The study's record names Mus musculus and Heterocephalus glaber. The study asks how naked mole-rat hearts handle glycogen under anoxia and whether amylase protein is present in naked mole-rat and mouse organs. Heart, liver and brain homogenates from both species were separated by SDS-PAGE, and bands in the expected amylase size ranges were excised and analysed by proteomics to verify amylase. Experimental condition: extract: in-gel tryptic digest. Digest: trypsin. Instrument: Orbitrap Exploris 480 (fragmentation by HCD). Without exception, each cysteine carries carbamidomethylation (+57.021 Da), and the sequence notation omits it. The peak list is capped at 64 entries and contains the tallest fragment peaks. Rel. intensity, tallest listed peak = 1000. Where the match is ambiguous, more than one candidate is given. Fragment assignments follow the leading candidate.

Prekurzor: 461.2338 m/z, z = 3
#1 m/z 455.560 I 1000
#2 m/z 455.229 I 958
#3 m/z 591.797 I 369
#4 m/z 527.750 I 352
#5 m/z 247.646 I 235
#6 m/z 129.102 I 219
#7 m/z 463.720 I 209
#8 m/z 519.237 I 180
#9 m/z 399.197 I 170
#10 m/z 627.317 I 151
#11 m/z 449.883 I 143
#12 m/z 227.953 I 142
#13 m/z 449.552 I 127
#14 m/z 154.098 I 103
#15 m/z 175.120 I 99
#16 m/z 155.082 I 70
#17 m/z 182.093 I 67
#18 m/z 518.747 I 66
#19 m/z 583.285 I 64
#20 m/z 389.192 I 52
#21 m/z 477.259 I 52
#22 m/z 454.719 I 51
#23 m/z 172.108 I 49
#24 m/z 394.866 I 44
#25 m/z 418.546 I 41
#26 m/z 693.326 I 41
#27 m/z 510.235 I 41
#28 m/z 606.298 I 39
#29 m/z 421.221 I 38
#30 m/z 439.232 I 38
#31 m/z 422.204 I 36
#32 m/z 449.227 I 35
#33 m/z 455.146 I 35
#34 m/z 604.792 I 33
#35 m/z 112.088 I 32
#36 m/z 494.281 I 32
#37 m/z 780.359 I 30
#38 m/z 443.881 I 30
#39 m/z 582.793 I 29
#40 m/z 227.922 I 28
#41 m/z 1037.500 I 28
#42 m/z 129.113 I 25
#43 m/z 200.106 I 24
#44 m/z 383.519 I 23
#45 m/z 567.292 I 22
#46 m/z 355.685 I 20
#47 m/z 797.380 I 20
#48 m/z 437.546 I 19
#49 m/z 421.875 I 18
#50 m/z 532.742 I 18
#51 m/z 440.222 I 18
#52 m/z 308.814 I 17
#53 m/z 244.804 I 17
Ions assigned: {"y1": 175.120, "y3": 494.281, "y3(2+)": 247.646, "y5(2+)": 355.685, "y6": 797.380, "y6(2+)": 399.197, "y7(2+)": 463.720, "y8(2+)": 527.750, "y9(2+)": 591.797, "y9(3+)": 394.866, "y10(2+)": 627.317, "y10(3+)": 418.546, "b2": 200.106, "y3-NH3": 477.259, "y4-NH3": 606.298, "y5-NH3": 693.326, "y6-NH3": 780.359, "y7-H2O(2+)": 454.719, "y8-H2O(2+)": 518.747, "y8-NH3(2+)": 519.237, "y9-H2O(2+)": 582.793, "y9-NH3(2+)": 583.285, "b2-H2O": 182.093, "b4-NH3": 439.232, "b5-H2O": 567.292, "a2": 172.108, "parent-H2O(3+)": 455.229, "parent-NH3(3+)": 455.560, "R-NH3 immonium": 112.088, "R immonium": 129.113}
Best match: QAKQESSEYRR, 99%
Modifications: none | Chemical formula: C56H92N20O21 | Monoisotopic mass: 1380.6746 Da | Precursor error: +3.6 ppm | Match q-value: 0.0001 | Protein: Vimentin (Vim, E3VX82) | Neutral mass: 1380.680 Da | Order not shown by the fragments: S7-E8, Y9-R10